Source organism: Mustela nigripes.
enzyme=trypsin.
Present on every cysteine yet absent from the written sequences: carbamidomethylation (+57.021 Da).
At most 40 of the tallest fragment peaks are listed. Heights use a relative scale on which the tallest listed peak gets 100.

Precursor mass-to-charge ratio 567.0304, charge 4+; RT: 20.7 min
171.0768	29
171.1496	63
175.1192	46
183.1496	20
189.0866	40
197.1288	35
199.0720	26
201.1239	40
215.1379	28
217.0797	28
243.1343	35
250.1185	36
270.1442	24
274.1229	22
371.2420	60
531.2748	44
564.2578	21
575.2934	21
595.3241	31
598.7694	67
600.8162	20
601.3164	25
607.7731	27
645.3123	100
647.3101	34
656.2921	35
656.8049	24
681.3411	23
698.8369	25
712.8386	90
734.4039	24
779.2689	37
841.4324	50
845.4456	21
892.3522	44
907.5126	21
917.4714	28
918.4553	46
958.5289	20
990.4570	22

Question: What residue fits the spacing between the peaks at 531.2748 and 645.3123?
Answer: The residue matching the gap of 114.0375 is asparagine (N), residue mass 114.0429.

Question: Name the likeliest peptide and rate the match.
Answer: EAEHHCLLHSPIPVNCPVR
Conf.: very high, 99%

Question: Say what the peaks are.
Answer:
175.1192  y1
371.2420  y3
531.2748  y4
564.2578  b9(2+)
598.7694  b10-18(2+)
607.7731  b10(2+)
645.3123  y5
656.2921  b11(2+)
681.3411  internal PIPVNC
712.8386  b12(2+)
841.4324  y7
990.4570  b8

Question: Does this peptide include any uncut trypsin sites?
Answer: No.

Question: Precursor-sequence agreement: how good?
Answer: Since the calculated m/z is 567.0308, the error works out to -0.8 ppm.

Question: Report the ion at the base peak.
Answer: That's y5 at m/z 645.3123, in other words the last 5 residues (NCPVR), charge 1+.

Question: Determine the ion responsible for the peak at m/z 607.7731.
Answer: m/z 607.7731 is due to b10(2+), that is, the first 10 residues (EAEHHCLLHS), charge 2+.